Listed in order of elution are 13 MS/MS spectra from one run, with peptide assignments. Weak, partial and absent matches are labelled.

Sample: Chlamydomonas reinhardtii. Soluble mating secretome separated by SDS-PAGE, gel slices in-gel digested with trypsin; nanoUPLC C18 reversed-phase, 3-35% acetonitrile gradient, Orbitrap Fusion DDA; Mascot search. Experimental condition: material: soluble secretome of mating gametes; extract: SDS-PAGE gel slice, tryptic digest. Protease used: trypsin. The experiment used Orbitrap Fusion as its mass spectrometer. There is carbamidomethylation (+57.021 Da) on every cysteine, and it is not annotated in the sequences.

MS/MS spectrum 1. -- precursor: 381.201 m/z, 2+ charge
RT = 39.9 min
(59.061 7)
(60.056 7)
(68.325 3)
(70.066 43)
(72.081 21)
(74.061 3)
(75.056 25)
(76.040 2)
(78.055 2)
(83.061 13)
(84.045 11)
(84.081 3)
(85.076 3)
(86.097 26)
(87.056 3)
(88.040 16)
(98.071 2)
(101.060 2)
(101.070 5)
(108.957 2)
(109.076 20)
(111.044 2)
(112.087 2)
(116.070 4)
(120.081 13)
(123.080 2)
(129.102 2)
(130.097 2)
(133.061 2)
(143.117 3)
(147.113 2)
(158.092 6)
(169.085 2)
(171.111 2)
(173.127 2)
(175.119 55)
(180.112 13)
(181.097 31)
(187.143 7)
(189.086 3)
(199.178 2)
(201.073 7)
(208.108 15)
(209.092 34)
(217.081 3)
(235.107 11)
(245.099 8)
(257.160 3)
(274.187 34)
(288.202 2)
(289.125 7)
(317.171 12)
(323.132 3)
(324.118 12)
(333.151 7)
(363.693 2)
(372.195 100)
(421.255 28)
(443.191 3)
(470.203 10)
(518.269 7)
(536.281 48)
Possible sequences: unknown

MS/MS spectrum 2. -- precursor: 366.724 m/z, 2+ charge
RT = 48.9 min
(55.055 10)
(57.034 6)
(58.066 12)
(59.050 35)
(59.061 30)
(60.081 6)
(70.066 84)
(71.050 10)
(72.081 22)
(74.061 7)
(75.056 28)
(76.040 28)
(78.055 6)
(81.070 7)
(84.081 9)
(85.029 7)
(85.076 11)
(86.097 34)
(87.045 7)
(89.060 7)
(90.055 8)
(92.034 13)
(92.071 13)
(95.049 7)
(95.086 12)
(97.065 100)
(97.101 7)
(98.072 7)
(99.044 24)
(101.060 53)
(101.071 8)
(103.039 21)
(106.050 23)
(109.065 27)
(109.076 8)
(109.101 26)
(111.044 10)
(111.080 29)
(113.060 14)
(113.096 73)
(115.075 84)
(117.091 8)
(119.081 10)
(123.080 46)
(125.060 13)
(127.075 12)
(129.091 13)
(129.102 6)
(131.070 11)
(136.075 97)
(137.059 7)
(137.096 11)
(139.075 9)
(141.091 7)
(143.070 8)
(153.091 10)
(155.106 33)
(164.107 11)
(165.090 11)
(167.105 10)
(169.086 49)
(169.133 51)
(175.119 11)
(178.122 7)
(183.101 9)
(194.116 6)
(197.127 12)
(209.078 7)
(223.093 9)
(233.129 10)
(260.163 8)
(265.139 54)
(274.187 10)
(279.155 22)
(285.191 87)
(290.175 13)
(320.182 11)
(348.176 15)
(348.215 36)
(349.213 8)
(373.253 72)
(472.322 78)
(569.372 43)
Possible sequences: none found

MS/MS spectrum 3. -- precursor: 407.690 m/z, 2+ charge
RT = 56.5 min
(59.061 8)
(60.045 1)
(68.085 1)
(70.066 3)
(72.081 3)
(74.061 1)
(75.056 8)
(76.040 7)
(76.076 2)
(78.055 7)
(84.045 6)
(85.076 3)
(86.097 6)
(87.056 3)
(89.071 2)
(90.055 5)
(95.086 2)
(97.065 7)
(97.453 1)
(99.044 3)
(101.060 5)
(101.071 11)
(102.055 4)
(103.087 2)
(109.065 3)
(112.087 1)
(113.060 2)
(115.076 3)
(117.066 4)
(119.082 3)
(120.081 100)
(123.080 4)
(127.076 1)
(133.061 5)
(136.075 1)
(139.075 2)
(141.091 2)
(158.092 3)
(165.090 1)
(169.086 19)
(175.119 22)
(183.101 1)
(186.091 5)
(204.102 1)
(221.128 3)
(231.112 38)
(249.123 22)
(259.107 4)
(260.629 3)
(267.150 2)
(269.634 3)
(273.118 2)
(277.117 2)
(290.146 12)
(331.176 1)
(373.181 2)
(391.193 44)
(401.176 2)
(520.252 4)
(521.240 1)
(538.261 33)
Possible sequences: none found

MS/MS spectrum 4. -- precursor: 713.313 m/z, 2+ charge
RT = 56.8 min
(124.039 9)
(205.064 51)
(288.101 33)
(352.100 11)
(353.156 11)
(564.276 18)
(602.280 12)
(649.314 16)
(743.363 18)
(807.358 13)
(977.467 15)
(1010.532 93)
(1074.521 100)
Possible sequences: unidentified

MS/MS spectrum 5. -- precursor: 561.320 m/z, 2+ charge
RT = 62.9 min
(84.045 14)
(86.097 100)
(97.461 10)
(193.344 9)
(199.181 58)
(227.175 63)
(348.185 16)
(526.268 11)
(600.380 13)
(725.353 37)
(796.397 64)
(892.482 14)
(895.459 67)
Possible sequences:
#1 LIVAGASAYTR (90%)
Chemical formula: C50H84N14O15
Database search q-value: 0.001
Species: Chlamydomonas reinhardtii
Peak annotations: 725.353 is y7 | 796.397 is y8 | 895.459 is y9 | 227.175 is b2 | 199.181 is a2 | 86.097 is immonium L/I

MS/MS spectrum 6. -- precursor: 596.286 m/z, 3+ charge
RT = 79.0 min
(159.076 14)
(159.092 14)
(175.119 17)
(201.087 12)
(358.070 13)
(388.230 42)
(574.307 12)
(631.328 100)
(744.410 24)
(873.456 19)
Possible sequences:
#1 AQQNNDTAAELGWAAAR (90%)
Chemical formula: C74H115N25O27
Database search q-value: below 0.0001
Species: Chlamydomonas reinhardtii
Peak annotations: 175.119 is y1 | 388.230 is y4 | 574.307 is y5 | 631.328 is y6 | 744.410 is y7 | 873.456 is y8 | 201.087 is internal AE | 159.092 is immonium W

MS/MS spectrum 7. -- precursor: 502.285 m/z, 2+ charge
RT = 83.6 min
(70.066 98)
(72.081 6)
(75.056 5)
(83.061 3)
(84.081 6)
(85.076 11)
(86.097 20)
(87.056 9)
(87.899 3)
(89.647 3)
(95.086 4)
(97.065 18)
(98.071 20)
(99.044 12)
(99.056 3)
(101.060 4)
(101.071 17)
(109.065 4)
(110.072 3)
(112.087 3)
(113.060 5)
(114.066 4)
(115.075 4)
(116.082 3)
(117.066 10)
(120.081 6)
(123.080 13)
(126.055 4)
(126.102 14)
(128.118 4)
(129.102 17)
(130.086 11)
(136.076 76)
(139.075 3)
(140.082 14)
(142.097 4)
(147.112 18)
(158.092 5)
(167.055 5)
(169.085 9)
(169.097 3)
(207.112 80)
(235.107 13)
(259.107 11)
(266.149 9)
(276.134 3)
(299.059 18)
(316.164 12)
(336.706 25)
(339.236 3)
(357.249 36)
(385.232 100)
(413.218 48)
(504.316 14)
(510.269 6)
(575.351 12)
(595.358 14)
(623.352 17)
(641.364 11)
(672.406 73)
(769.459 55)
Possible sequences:
#1 AYPPAFPLK (99%)
Chemical formula: C51H74N10O11
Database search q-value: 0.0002
Species: Chlamydomonas reinhardtii
Peak annotations: 147.112 is y1 | 357.249 is y3 | 504.316 is y4 | 575.351 is y5 | 672.406 is y6 | 336.706 is y6^2+ | 769.459 is y7 | 385.232 is y7^2+ | 235.107 is b2 | 129.102 is y1-H2O | 130.086 is y1-NH3 | 339.236 is y3-H2O | 207.112 is a2 | 169.097 is internal PA | 266.149 is internal PPA | 316.164 is internal PAF | 413.218 is internal PPAF | 510.269 is internal PPAFP | 623.352 is internal PPAFPL | 70.066 is immonium P | 84.081 is immonium K-NH3 | 86.097 is immonium L/I | 120.081 is immonium F | 136.076 is immonium Y

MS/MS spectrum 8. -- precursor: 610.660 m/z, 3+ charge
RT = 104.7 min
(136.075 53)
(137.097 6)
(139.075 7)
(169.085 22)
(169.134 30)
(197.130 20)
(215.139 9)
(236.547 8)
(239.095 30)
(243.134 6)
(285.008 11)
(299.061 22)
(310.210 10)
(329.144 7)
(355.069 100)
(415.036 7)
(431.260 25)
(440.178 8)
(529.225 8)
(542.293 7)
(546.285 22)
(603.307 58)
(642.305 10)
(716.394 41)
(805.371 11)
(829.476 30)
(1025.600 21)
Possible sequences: not identified

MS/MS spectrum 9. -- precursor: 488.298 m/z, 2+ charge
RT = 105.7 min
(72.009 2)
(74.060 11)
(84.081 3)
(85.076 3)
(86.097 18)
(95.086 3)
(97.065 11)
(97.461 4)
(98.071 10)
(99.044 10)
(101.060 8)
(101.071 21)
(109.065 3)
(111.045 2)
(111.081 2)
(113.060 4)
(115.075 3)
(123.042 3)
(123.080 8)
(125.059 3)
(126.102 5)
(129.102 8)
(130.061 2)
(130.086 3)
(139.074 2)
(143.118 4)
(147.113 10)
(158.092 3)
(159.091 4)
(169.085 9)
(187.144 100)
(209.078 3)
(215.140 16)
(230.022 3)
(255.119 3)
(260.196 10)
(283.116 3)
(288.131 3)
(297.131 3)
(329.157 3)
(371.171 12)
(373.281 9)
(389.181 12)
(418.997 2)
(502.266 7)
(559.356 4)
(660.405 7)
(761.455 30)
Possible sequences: unassigned

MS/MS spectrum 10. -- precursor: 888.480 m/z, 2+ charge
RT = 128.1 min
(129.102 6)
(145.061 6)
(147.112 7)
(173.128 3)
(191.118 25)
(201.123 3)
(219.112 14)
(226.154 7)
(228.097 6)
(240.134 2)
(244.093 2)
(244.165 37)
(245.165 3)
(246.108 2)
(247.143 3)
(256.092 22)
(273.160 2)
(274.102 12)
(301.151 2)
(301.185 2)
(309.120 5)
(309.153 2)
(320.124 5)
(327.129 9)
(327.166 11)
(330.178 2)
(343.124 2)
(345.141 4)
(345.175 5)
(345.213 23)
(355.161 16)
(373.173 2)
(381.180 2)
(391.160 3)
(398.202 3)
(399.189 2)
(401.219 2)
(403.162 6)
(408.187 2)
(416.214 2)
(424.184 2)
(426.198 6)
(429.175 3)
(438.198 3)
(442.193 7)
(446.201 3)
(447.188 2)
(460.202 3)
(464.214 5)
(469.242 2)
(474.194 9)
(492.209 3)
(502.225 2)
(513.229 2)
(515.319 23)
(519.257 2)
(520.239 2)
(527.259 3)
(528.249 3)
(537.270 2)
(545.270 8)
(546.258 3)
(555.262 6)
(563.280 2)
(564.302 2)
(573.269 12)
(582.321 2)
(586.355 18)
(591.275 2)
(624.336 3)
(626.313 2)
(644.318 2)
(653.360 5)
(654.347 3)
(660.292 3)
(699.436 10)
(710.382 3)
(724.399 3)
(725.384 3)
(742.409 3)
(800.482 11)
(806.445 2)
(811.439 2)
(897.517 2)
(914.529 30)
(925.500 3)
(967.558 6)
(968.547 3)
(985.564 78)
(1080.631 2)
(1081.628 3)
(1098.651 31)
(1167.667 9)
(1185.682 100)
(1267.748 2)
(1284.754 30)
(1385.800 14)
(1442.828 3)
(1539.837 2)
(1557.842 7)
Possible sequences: no reliable match

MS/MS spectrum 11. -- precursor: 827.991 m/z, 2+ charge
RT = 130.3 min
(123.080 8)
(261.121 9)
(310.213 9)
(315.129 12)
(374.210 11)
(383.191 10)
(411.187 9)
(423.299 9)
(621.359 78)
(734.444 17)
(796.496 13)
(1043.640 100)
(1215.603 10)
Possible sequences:
#1 LAQEGLPLVLPYITK (60%)
#2 another sequence or form (40%)
Peak annotations: 621.359 is y5 | 734.444 is y6 | 1043.640 is y9 | 261.121 is internal PY | 310.213 is internal PLV | 315.129 is internal QEG | 374.210 is internal LPY | 423.299 is internal LPLV

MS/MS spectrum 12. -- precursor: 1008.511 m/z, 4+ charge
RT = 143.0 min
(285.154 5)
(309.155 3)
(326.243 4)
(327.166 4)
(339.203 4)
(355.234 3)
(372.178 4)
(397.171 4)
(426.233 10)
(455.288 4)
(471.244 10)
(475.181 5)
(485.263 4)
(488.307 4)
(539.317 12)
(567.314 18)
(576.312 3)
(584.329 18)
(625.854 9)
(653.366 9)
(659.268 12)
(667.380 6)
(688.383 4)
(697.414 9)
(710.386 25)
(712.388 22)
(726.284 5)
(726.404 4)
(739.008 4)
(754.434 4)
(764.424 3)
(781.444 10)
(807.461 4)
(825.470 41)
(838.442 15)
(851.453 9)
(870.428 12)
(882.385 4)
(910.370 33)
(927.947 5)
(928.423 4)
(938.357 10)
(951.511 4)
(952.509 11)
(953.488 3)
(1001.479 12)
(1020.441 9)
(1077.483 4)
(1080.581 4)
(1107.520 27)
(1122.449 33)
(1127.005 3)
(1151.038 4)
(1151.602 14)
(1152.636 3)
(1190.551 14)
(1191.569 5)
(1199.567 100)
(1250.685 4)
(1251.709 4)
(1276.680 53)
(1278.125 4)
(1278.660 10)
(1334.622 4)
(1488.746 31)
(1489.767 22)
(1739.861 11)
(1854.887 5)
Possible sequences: no confident match

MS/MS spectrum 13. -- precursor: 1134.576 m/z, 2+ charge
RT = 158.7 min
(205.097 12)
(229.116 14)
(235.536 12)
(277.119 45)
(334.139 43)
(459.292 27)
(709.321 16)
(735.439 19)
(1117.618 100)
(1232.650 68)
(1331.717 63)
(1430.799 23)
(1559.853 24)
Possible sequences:
#1 FGEFEVEVVDPVADYLAQLK (90%)
Chemical formula: C106H158N22O33
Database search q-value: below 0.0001
Species: Chlamydomonas reinhardtii
Peak annotations: 459.292 is y4 | 735.439 is y6 | 1117.618 is y10 | 1232.650 is y11 | 1331.717 is y12 | 1430.799 is y13 | 205.097 is b2 | 334.139 is b3 | 709.321 is b6 | 229.116 is internal EV | 277.119 is internal EF